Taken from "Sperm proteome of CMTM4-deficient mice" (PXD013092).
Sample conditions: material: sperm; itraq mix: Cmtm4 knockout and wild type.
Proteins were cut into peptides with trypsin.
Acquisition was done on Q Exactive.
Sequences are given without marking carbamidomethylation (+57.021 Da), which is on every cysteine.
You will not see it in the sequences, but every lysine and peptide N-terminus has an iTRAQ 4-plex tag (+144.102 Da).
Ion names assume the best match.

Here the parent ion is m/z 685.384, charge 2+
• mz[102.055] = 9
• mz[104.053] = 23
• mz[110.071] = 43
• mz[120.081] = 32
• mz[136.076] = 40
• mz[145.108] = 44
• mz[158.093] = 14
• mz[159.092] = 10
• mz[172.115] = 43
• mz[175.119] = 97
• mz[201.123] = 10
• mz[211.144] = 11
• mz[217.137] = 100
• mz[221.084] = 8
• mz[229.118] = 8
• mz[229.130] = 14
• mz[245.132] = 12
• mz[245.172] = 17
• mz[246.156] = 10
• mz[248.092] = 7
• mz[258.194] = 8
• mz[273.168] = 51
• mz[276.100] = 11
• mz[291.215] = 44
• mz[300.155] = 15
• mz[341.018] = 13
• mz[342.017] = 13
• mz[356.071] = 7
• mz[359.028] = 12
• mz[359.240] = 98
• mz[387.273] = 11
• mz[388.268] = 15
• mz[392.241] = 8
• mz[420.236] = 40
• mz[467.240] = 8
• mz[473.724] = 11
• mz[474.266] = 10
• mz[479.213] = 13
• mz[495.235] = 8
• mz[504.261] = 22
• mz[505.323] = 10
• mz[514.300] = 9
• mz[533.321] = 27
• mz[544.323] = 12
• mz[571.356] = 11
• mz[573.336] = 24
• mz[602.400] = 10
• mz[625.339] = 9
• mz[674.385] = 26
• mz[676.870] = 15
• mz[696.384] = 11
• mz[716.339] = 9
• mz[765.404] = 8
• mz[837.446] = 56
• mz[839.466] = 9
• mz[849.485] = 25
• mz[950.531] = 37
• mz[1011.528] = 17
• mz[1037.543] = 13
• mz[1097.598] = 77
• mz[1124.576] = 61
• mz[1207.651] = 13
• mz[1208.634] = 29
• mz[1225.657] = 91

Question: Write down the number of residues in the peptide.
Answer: 10 residues in total.

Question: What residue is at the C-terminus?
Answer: R, that is, arginine.

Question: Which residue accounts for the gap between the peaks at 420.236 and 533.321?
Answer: Gap: 113.085 | Match: leucine or isoleucine (L/I) | Residue mass: 113.084

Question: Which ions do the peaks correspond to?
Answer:
y1 +R	175.119
y2 +A	246.156
y3 +L	359.240
y4 +D	474.266
y6 +SL	674.385
y7 +Y	837.446
y8 +I	950.531
y9 +F	1097.598
b1 +Q	273.168
b2 +F	420.236
b3 +I	533.321
b4 +Y	696.384
b7 +SLD	1011.528
y1-NH3	158.093
y2-NH3	229.130
b5-H2O	765.404
a1	245.172
a2	392.241
a3	505.323
precursor-NH3++	676.870
int. SL	201.123
int. LD	229.118
int. DLA	300.155
int. YSLD	479.213
imm(F)	120.081
imm(Y)	136.076
tag ion	145.108

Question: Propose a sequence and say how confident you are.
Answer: QFIYSLDLAR (prob. 99%)

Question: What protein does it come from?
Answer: GDP-L-fucose synthase (Gfus, P23591), residues 216 to 225.